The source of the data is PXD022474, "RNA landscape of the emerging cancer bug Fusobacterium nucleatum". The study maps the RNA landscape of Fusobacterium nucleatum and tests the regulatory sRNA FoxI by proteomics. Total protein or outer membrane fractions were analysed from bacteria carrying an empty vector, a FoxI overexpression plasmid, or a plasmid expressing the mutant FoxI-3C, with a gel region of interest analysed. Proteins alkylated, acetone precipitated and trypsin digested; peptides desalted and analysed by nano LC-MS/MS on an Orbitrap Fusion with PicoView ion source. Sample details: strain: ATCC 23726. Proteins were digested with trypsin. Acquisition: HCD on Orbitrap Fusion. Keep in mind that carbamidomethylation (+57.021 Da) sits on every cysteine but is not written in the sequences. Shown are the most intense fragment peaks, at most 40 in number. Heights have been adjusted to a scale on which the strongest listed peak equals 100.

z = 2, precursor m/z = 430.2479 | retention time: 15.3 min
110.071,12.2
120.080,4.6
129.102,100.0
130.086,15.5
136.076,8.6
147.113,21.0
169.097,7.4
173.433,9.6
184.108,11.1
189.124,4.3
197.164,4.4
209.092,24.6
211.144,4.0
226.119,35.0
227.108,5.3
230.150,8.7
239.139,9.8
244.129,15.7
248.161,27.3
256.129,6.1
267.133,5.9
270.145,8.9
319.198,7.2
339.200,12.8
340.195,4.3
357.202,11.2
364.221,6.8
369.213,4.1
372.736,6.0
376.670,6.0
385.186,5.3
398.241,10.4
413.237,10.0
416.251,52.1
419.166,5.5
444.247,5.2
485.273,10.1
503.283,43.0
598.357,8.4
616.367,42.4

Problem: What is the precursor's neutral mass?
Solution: First m/z − 1.00728, then × 2: 858.481 Da.

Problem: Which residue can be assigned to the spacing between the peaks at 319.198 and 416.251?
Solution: It works out to 97.053, which fits proline (P) (residue mass 97.053).

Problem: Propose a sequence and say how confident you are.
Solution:
1. DKLSPATK (0.99)

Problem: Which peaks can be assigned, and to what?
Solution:
- y1 +K, 147.113
- y2 +T, 248.161
- y3 +A, 319.198
- y4 +P, 416.251
- y5 +S, 503.283
- y6 +L, 616.367
- y7++ +K, 372.736
- b2 +DK, 244.129
- b4 +LS, 444.247
- y1-H2O, 129.102
- y1-NH3, 130.086
- y2-H2O, 230.150
- y4-H2O, 398.241
- y5-H2O, 485.273
- y6-H2O, 598.357
- y7-NH3++, 364.221
- b2-H2O, 226.119
- b3-H2O, 339.200
- int PA, 169.097
- int SPA, 256.129
- int PAT, 270.145
- int LSPA, 369.213

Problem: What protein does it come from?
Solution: Histidine ammonia-lyase 1 (hutH1, Q8RFC2), residues 461 to 468.

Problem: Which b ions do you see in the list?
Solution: b2 and b4.

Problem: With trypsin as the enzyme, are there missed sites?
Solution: 1, on the C-terminal side of K2.